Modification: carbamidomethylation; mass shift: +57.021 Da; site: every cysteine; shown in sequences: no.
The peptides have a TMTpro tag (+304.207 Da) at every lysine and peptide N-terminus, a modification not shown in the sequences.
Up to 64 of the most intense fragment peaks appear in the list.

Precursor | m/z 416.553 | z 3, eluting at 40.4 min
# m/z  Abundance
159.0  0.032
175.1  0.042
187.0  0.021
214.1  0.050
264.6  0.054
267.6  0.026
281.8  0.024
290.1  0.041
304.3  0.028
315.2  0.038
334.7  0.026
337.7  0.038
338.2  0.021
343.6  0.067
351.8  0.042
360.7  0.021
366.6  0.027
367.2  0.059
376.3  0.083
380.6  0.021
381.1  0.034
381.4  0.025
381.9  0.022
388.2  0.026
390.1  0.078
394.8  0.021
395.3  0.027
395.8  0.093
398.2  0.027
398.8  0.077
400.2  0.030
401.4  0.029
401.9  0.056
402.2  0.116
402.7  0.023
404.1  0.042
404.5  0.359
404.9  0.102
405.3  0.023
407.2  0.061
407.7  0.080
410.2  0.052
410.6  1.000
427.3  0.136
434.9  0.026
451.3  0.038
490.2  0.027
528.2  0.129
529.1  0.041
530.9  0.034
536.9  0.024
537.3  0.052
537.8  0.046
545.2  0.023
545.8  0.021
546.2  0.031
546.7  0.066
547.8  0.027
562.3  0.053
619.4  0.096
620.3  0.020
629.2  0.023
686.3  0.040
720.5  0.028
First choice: AWGTTHDR
Est. probability: 0.99
Modified residues: only the fixed ones
Theoretical neutral mass: 1246.6379 Da
Bond coverage: 7 of 7
Protein's organism: Streptomyces formicae
Assignments: y(1) at 175.1 | y(2) at 290.1 | y(3) at 427.3 | y(4) at 528.2 | y(6) at 686.3 | b(1) at 376.3 | b(3) at 619.4 | b(4) at 720.5 | b(5)-18^2 at 402.2 | precursor-18^3 at 410.6 | y(4) 13C at 529.1 | b(3) 13C at 620.3

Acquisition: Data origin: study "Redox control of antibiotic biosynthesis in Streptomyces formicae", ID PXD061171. The sample was obtained from Streptomyces formicae. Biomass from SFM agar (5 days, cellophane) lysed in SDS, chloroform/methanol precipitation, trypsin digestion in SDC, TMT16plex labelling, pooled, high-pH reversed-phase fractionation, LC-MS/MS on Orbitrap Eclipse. Recorded for this sample: material: whole-cell biomass; medium: SFM agar; time: 5 days growth. Protease for the digest: trypsin. Tandem mass spectra were obtained on Orbitrap Eclipse by means of CID fragmentation. Low-resolution MS/MS; allow 0.5 m/z on fragment masses.